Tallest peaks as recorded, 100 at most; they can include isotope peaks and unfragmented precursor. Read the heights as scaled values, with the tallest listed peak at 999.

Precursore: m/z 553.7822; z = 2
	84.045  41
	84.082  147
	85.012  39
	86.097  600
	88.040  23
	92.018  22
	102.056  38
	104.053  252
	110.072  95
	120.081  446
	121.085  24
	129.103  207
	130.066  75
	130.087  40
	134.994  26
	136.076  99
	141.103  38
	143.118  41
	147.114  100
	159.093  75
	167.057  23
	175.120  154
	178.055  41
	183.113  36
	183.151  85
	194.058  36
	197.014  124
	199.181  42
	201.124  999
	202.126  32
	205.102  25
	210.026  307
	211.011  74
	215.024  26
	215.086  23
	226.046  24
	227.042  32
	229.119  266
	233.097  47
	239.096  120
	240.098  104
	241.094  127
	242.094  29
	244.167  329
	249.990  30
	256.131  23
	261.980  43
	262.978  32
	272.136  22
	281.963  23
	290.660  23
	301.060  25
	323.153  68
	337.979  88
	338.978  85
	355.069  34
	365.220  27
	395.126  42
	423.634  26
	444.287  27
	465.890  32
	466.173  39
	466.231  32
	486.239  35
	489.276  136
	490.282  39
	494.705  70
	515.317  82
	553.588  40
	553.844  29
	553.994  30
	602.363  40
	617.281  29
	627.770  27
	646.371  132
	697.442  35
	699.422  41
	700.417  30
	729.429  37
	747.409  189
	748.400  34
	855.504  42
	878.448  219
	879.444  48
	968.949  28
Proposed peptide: DIMTMASLPK
Confidence in the match: confident
Runners-up: none in contention
Modified residues: none
Chemical formula: C47H83N11O15S2
Precursor mass error: -1.2 ppm
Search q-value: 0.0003
Precursor neutral mass: 1105.550 Da
Order taken from the database: D1-I2, S7-L8
Fragment annotation: imm K-NH3 84.082 | imm L/I 86.097 | a1 88.040 | imm M 104.053 | y1-H2O 129.103 | y1-NH3 130.087 | y1 147.114 | a2 201.124 | a2 isotope 202.126 | internal MT-CO 205.102 | internal MT-H2O 215.086 | b2 229.119 | internal MT 233.097 | y2 244.167 | y4 444.287 | y5 515.317 | y6 646.371 | y7 747.409 | y8 878.448 | y8 isotope 879.444

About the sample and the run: Proteolytic enzyme: trypsin. MS instrument: Q Exactive.